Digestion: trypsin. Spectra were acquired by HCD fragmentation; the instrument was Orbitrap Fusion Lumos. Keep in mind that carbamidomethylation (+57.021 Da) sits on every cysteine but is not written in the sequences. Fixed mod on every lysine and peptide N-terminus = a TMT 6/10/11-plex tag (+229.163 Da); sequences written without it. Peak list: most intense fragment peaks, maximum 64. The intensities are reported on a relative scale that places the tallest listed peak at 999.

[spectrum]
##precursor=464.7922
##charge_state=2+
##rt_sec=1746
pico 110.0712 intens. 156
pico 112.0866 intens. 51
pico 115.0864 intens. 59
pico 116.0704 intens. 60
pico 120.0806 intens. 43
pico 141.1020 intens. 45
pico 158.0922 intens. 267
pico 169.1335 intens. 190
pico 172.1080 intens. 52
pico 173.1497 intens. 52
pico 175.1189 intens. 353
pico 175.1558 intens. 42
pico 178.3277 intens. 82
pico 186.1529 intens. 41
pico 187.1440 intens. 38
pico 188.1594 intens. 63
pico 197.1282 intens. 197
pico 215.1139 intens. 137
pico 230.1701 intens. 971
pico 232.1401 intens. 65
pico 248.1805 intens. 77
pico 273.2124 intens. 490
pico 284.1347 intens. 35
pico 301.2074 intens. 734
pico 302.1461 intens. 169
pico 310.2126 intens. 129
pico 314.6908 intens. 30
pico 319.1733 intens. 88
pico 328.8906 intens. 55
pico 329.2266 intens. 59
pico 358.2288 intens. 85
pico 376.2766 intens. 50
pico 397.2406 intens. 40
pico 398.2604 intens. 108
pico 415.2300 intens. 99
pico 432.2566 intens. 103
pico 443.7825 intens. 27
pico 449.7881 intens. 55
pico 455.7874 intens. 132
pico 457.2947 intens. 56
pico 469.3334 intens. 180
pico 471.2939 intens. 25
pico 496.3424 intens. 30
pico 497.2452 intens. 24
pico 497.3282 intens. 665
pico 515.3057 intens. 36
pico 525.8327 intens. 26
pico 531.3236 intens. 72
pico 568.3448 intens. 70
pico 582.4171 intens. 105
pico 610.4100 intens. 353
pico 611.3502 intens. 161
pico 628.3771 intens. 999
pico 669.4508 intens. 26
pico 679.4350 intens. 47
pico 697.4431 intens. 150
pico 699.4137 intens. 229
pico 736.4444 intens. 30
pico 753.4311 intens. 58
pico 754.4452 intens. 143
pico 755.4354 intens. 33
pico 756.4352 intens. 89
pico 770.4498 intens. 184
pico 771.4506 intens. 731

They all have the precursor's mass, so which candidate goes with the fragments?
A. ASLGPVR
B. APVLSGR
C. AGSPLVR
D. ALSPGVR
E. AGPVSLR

The answer is B.

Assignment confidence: 99%
Fragment annotation:
175.1189 → y1
232.1401 → y2
319.1733 → y3
432.2566 → y4
531.3236 → y5
628.3771 → y6
314.6908 → y6++
301.2074 → b1
398.2604 → b2
497.3282 → b3
610.4100 → b4
697.4431 → b5
158.0922 → y1-NH3
215.1139 → y2-NH3
302.1461 → y3-NH3
415.2300 → y4-NH3
611.3502 → y6-NH3
679.4350 → b5-H2O
273.2124 → a1
469.3334 → a3
582.4171 → a4
669.4508 → a5
455.7874 → precursor-H2O++
169.1335 → PV-CO internal
197.1282 → PV internal
310.2126 → PVL internal
112.0866 → imm. R-NH3
230.1701 → whole tag